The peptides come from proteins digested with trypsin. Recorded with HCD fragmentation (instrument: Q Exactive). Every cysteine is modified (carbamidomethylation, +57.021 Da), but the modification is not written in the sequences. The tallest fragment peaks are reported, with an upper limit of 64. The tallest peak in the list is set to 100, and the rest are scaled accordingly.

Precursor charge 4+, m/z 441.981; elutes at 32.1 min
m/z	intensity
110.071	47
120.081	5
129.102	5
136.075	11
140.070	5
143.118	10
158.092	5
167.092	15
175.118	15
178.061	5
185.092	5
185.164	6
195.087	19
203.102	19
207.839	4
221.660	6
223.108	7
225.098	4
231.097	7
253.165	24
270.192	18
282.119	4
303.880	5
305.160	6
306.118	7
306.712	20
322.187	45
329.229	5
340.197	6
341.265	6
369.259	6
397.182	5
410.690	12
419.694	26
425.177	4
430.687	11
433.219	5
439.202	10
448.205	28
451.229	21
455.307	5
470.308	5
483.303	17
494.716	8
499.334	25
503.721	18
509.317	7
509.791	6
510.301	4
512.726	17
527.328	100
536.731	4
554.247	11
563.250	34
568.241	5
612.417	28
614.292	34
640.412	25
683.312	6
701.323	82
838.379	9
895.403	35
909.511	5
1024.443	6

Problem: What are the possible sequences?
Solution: LRVTGLTEGHSYEFR
Probability correct: 99%
Runners-up: none

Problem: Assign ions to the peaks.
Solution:
175.118,y(1)
322.187,y(2)
451.229,y(3)
614.292,y(4)
701.323,y(5)
838.379,y(6)
419.694,y(6)++
895.403,y(7)
448.205,y(7)++
1024.443,y(8)
512.726,y(8)++
563.250,y(9)++
270.192,b(2)
369.259,b(3)
470.308,b(4)
527.328,b(5)
640.412,b(6)
158.092,y(1)-NH3
305.160,y(2)-NH3
433.219,y(3)-H2O
683.312,y(5)-H2O
410.690,y(6)-H2O++
439.202,y(7)-H2O++
503.721,y(8)-H2O++
554.247,y(9)-H2O++
253.165,b(2)-NH3
509.317,b(5)-H2O
510.301,b(5)-NH3
909.511,b(9)-H2O
341.265,a(3)
499.334,a(5)
612.417,a(6)
167.092,int. GH-CO
195.087,int. GH
203.102,int. TE-CO
225.098,int. HS
231.097,int. TE
282.119,int. GHS
425.177,int. TEGH
110.071,imm(H)
120.081,imm(F)
136.075,imm(Y)

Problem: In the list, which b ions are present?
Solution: b2, b3, b4, b5 and b6.

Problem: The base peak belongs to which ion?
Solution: For m/z 527.328, the assignment is b(5): the first 5 residues (LRVTG), charge 1+.

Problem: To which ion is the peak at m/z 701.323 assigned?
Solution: The signal at m/z 701.323 corresponds to y(5), namely the last 5 residues (SYEFR), charge 1+.